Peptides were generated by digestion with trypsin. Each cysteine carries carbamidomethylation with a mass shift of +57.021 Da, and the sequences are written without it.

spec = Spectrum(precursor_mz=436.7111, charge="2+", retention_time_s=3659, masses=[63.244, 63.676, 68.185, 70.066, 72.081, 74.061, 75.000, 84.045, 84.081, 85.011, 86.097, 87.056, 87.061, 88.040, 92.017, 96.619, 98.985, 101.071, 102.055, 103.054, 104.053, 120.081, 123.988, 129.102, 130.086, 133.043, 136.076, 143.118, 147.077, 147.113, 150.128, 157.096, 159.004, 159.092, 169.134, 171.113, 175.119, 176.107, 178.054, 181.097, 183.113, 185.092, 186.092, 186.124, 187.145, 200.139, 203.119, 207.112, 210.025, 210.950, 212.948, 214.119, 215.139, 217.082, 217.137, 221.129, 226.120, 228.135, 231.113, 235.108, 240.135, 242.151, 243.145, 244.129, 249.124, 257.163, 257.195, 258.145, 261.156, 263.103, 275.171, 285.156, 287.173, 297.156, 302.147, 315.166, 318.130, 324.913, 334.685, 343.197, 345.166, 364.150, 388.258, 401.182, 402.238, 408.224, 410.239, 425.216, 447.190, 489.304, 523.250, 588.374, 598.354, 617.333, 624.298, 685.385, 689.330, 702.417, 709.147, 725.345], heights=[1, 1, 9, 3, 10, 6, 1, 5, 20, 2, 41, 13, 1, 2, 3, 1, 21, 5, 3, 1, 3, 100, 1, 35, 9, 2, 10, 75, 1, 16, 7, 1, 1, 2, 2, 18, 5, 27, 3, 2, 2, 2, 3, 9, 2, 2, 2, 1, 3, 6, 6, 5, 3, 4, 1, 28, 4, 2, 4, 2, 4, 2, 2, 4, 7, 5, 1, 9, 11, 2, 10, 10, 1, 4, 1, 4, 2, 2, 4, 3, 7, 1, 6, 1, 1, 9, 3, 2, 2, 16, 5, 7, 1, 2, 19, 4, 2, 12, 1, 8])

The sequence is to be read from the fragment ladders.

The 2+ precursor ion, m/z 436.7111, has neutral mass 871.408 Da.

y ions, from the C-terminus, starting at water plus a proton (19.018):
y1 147.113: +128.095 = K
y2 261.156: +114.043 = N
y3 408.224: +147.068 = F
y4 523.250: +115.026 = D
y5 624.298: +101.048 = T
y6 725.345: +101.047 = T
Spacing between the final y ion and MH+: 147.07 = F

FTTDFNK matches; calculated mass 871.408 Da.

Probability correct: 0.99
Peaks accounted for:
74.061  Imm-T
84.081  Imm-K-NH3
87.056  Imm-N
88.040  Imm-D
120.081  Imm-F
129.102  y1-H2O
130.086  y1-NH3
147.113  y1
221.129  a2
231.113  b2-H2O
243.145  y2-H2O
244.129  y2-NH3
249.124  b2
261.156  y2
318.130  internal TTD
364.150  internal TDF
408.224  y3
447.190  b4-H2O
523.250  y4
624.298  y5
725.345  y6
Apparently also in the isolation window: GLNVTIQK (2+), giving b2 171.113, y2 275.171, b3 285.156, y3 388.258, y4 489.304, y5 588.374, b6 598.354, y6 702.417